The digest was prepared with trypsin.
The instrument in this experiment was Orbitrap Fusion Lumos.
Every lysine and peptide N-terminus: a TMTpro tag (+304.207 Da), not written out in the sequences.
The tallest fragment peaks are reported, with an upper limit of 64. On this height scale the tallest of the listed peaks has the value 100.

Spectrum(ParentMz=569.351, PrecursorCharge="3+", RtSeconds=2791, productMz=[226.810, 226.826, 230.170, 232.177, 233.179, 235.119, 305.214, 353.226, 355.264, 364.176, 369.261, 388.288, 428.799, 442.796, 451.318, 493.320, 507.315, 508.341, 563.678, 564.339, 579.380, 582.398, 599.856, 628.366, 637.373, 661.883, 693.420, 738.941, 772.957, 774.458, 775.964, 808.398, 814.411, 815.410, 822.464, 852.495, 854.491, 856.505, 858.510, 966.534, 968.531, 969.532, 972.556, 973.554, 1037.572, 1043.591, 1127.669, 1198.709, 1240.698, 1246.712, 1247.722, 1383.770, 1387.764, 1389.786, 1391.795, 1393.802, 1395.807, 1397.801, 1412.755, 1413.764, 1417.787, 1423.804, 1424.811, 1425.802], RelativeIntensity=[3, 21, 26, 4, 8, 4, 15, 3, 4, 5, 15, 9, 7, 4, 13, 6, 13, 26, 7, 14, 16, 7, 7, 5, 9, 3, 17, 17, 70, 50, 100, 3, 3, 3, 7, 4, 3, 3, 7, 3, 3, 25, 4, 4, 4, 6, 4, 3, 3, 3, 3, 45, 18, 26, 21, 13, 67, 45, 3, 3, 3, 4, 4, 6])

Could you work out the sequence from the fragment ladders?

The precursor m/z of 569.351 at charge 3+ translates to a neutral mass of 1705.031 Da.

y ladder from the C-terminus, baseline water + proton = 19.018:
y1 451.318: +432.300 = K(+304.21)
y2 508.341: +57.023 = G
y3 579.380: +71.039 = A
y4 693.420: +114.040 = N
y5 822.464: +129.044 = E
y6 969.532: +147.068 = F
Difference between MH+ and the last y ion: 736.51 = K(+304.21) with the terminal +304.21

b ladder, starting at 1.007 for a proton, read from the N-terminus:
b(n) 1127.669: +1126.662 = a gap (residues unknown)
b(n) 1198.709: +71.040 = A
What remains between the final b ion and the whole peptide (MH+, less water)? 489.32 = a gap that could be G + K(+304.21)

We match the spectrum to KFENAGK, calculated mass 1705.034 Da.

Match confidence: high
Ion assignments:
| m/z | ion |
|---|---|
| 508.341 | y2+ |
| 969.532 | y6+ |
| 693.420 | y4+ |
| 579.380 | y3+ |
| 305.214 | whole tag |
| 369.261 | b1++ |
| 564.339 | b4++ |
| 507.315 | b3++ |
| 451.318 | y1+ |
| 599.856 | b5++ |
| 822.464 | y5+ |
| 563.678 | prec-NH3+++ |
| 628.366 | b6++ |
| 442.796 | b2++ |
| 1127.669 | b4+ |
| 1198.709 | b5+ |